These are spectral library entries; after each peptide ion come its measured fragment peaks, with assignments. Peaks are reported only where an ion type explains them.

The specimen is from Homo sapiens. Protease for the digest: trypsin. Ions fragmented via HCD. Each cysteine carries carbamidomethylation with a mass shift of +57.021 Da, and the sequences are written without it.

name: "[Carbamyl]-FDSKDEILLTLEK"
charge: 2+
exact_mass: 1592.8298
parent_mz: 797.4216
mass_to_charge: [120.081,129.102,130.086,147.113,163.087,191.081,258.145,276.155,306.109,358.160,389.241,471.245,490.287,603.371,716.455,765.306,878.389,958.583,1073.608]
height: [37,100,23,40,26,26,56,45,31,21,35,17,49,29,29,19,16,19,49]
label: ["imm. F","y1-H2O+","y1-NH3+","y1+","a1+","b1+","y2-H2O+","y2+","b2+","int. DEI","y3+","int. DEIL","y4+","y5+","y6+","b6+","b7+","y8+","y9+"]
Chance of being right: 99%

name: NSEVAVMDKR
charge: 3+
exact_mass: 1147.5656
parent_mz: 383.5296
mass_to_charge: [102.056,104.053,143.118,171.113,174.087,175.119,185.056,189.087,199.072,217.081,303.214,324.678,360.197,409.732,418.242,465.248,549.282,648.350,719.386]
height: [15,17,35,23,13,31,14,19,14,27,100,24,64,35,33,15,79,42,58]
label: ["imm. E","imm. M","int. VA-CO","int. VA","a2+","y1+","b2-NH3+","int. SE-CO","int. SE-H2O","int. SE","y2+","y5++","y6++","y7++","y3+","y8-H2O++","y4+","y5+","y6+"]
Chance of being right: 99%

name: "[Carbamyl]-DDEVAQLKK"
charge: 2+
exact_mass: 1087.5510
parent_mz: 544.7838
mass_to_charge: [129.102,130.086,131.045,147.113,159.040,200.103,242.186,245.076,274.066,275.207,299.171,388.291,403.109,502.177,587.386,686.455,815.497,930.523]
height: [61,24,29,54,50,21,21,45,48,39,27,32,40,16,100,51,19,15]
label: ["y1-H2O+","y1-NH3+","a1+","y1+","b1+","int. AQ","int. LK","int. DE","b2+","y2+","int. VAQ","y3+","b3+","b4+","y5+","y6+","y7+","y8+"]
Chance of being right: 99%

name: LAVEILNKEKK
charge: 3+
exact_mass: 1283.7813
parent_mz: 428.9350
mass_to_charge: [102.055,129.102,130.087,143.118,147.113,157.134,171.113,185.128,201.124,229.118,275.208,300.156,436.782,492.293,501.305,550.838,577.356,586.356,646.391,759.473,872.558,1001.600]
height: [27,78,27,58,38,100,37,79,36,50,26,30,30,36,37,92,21,89,34,50,45,40]
label: ["imm. E","y1-H2O+","y1-NH3+","int. AV-CO","y1+","a2+","int. AV","b2+","int. VE-CO","int. VE","y2+","int. AVE","y7++","y8-H2O++","y8++","y9++","y10-H2O++","y10++","y5+","y6+","y7+","y8+"]
Chance of being right: 99%